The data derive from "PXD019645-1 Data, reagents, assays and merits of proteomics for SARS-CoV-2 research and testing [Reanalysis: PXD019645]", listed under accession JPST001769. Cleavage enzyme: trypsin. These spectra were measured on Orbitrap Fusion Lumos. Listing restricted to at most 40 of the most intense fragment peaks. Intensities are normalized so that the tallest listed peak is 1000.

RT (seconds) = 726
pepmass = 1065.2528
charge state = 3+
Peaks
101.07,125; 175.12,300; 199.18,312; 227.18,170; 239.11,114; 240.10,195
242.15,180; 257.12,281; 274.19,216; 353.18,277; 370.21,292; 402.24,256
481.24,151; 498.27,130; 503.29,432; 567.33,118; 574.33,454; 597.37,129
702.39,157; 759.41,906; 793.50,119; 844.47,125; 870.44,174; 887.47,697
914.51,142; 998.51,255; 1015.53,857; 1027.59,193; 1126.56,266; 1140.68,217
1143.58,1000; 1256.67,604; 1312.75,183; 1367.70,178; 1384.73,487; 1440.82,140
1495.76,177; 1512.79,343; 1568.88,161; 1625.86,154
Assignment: LIAGNKPVSFLTAQQLQQLQQQGQATQVR, probability 0.99
Mods: none
Formula: C139H233N43O43
Precursor error: -0.1 ppm
Intensity explained: 88%
Bond coverage: 21 of 28
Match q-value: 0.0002
Measured neutral mass: 3192.737 Da
Order taken from the database: A3-K6, P7-V8, S9-F10, T12-A13
Annotated peaks: 101.07 [imm Q]; 175.12 [y1]; 199.18 [a2]; 227.18 [b2]; 242.15 [internal QL]; 257.12 [internal QQ]; 274.19 [y2]; 370.21 [internal QQL]; 402.24 [y3]; 498.27 [internal QQLQ]; 503.29 [y4]; 574.33 [y5]; 597.37 [b6]; 702.39 [y6]; 759.41 [y7]; 793.50 [b8]; 870.44 [y8-17]; 887.47 [y8]; 1015.53 [y9]; 1027.59 [b10]; 1126.56 [y10-17]; 1140.68 [b11]; 1143.58 [y10]; 1256.67 [y11]; 1312.75 [b13]; 1367.70 [y12-17]; 1384.73 [y12]; 1440.82 [b14]; 1495.76 [y13-17]; 1512.79 [y13]; 1568.88 [b15]; 1625.86 [y14]